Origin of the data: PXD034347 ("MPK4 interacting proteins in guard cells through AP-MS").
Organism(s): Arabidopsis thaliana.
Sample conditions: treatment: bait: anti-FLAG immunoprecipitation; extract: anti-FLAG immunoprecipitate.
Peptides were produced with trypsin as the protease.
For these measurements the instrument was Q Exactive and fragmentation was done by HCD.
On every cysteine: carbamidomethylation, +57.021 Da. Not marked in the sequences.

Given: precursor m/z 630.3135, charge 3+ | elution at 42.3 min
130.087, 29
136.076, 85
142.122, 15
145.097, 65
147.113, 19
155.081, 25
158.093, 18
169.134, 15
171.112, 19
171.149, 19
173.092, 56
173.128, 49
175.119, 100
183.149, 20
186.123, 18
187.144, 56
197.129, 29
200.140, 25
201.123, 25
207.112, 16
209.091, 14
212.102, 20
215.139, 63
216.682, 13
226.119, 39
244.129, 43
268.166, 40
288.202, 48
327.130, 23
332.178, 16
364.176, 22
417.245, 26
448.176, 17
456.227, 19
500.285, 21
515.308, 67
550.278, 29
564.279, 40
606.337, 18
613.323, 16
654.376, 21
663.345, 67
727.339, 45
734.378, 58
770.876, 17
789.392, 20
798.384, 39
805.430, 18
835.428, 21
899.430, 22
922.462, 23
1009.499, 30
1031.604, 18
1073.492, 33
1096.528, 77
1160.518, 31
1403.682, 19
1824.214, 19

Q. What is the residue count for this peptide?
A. 17 residues.

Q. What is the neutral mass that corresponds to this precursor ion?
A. The value is 1887.919 Da, the product of (m/z − 1.00728) and 3.

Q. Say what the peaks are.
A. 175.119 y1 | 288.202 y2 | 417.245 y3 | 564.279 y4 | 727.339 y5 | 364.176 y5²⁺ | 899.430 y7 | 1073.492 y9 | 1160.518 y10 | 173.092 b2 | 158.093 y1-NH3 | 500.285 y4-CH4SO | 663.345 y5-CH4SO | 332.178 y5-CH4SO²⁺ | 835.428 y7-CH4SO | 922.462 y8-CH4SO | 1009.499 y9-CH4SO | 1096.528 y10-CH4SO | 155.081 b2-H2O | 268.166 b3-H2O | 145.097 a2 | 136.076 immonium Y

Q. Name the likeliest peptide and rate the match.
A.
1. ATLTVDKSSSATYM[+15.9949]ELR (secure)